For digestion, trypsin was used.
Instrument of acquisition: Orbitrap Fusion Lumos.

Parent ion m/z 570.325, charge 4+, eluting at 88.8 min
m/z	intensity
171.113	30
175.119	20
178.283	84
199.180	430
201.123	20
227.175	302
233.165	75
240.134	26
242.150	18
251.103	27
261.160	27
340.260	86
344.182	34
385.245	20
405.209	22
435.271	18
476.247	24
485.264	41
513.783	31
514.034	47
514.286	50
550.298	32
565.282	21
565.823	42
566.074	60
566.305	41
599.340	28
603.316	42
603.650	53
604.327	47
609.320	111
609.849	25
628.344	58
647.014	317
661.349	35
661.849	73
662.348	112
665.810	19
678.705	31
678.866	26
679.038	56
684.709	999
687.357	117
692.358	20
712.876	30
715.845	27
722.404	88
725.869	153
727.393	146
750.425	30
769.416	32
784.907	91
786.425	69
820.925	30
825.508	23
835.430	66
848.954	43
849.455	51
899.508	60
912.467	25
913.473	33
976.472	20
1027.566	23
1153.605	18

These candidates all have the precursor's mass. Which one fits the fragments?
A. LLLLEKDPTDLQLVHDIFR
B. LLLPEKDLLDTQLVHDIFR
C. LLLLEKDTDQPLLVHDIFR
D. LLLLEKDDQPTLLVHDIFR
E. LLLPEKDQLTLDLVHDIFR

Final answer: A, LLLLEKDPTDLQLVHDIFR.

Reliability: 0.99
Identified fragments: {"y1": 175.119, "a2": 199.180, "b2": 227.175, "int IF-CO": 233.165, "int LQ": 242.150, "int IF": 261.160, "b3": 340.260, "y5(2+)": 344.182, "y3": 435.271, "y12(3+)": 485.264, "y17(4+)": 513.783, "y17(4+) iso1": 514.034, "y8(2+)": 514.286, "y4": 550.298, "precursor-H2O(4+)": 565.823, "precursor-NH3(4+)": 566.074, "y14(3+)": 566.305, "y15(3+)": 609.320, "y10(2+)": 628.344, "y16(3+)": 647.014, "y11(2+)": 678.866, "y17(3+)": 684.709, "y5": 687.357, "y18(3+)": 722.404, "y12(2+)": 727.393, "y13(2+)": 784.907, "y6": 786.425, "b7": 825.508, "y14(2+)": 848.954, "y14(2+) iso1": 849.455, "y7": 899.508, "y15(2+)": 913.473, "y8": 1027.566}